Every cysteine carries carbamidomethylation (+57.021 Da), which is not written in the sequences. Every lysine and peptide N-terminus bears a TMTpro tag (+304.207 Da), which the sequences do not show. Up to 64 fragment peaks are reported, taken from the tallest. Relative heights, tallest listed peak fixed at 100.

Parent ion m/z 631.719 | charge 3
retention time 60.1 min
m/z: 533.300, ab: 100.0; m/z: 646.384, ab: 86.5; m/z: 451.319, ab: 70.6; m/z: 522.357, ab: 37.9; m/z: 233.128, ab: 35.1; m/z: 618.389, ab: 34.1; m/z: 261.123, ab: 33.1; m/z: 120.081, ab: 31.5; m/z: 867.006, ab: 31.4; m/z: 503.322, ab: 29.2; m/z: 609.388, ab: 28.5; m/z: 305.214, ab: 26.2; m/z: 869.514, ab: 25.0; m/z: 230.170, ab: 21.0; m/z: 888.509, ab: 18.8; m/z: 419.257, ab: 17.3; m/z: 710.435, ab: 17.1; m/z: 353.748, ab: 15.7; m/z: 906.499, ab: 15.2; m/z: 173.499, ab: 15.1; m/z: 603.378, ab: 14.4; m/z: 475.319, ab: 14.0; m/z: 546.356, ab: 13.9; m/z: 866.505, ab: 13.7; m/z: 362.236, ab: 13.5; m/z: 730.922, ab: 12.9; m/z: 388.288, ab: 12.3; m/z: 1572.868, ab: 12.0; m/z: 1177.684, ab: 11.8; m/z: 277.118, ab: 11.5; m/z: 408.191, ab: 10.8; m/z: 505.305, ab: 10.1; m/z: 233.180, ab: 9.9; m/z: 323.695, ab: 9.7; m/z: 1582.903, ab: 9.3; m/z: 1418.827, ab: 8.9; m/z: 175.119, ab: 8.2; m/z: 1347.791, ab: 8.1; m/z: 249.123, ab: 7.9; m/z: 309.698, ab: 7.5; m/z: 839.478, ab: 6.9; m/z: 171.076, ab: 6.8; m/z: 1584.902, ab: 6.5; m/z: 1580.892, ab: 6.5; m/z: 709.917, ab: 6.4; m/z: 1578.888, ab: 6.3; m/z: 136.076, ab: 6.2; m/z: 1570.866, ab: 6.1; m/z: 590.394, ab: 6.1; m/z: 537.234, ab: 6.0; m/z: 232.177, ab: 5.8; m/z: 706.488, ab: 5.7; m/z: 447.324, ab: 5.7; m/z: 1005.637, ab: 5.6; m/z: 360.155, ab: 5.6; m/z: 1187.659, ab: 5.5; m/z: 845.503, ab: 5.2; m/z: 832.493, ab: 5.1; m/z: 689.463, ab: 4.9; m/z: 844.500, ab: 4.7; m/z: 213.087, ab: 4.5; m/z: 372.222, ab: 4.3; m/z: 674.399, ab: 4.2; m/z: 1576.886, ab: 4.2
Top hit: GIAGLGDVAEVRK
Confidence: 99%
Modified residues: only the fixed ones
Elemental formula: C71[13C]14H147N19[15N]4O24
Theoretical neutral mass: 1892.1340 Da
Matched intensity: 28%
Backbone bonds with an ion: 8 of 12
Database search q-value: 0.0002
Protein match: Glycogen phosphorylase, brain form (Pygb, P53534)
Protein positions: 18-30
Matched peaks:
intact tag	305.214
y3++	353.748
b1	362.236
a2	447.324
y1	451.319
b2	475.319
y6++	503.322
b3	546.356
y2-NH3	590.394
b4	603.378
y10++	674.399
y3-NH3	689.463
y3	706.488
y11++	709.917
b7	888.509
y6	1005.637
y8	1177.684
b10	1187.659
y10	1347.791
y11	1418.827
Likely interfering peptide: NNIPYFETSAK/3 at m/z 631.35, with y2 522.357, b2 533.300, y3 609.388, b3 646.384, y4 710.435, y5 839.478, b5 906.499

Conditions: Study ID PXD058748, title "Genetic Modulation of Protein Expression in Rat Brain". Material from Rattus norvegicus was analysed. Sample details: material: whole brain. Digestion enzyme: trypsin. Precursors were fragmented using HCD; instrument: Orbitrap Fusion.